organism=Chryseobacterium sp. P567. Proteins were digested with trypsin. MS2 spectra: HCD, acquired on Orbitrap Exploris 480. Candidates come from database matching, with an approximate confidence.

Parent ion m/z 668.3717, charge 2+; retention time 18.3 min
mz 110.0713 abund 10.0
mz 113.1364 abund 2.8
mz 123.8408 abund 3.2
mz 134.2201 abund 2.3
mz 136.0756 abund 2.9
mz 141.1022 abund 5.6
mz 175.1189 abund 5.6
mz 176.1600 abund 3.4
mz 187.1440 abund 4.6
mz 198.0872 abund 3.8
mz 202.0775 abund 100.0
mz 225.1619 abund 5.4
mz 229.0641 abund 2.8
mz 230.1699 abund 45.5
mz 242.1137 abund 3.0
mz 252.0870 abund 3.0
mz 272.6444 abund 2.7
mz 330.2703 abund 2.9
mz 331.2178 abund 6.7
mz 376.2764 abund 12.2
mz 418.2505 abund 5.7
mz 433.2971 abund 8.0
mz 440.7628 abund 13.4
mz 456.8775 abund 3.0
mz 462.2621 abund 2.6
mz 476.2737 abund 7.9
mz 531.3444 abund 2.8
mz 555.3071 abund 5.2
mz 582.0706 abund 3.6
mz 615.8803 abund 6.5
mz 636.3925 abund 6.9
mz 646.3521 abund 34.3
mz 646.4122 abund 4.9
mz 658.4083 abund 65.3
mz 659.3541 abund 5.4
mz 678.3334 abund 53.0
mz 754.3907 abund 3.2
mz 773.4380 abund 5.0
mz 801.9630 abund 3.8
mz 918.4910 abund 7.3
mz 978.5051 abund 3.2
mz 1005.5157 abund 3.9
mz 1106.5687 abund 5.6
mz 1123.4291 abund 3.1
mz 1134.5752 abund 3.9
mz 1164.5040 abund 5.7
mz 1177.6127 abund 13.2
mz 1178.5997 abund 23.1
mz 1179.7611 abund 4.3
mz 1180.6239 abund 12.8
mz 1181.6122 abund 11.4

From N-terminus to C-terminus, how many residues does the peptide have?
8 residues.

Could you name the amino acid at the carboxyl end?
Residue: lysine (K).

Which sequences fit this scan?
(tmt)-TMTDPQGK(tmt) (very strong, 98%)

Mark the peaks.
y1 +K(tmt) at 376.2764; y2 +G at 433.2971; y4 +PQ at 658.4083; y5 +D at 773.4380; y7 +MT at 1005.5157; b1 +(tmt)-T at 331.2178; b2 +M at 462.2621; b4 +TD at 678.3334; whole tag at 230.1699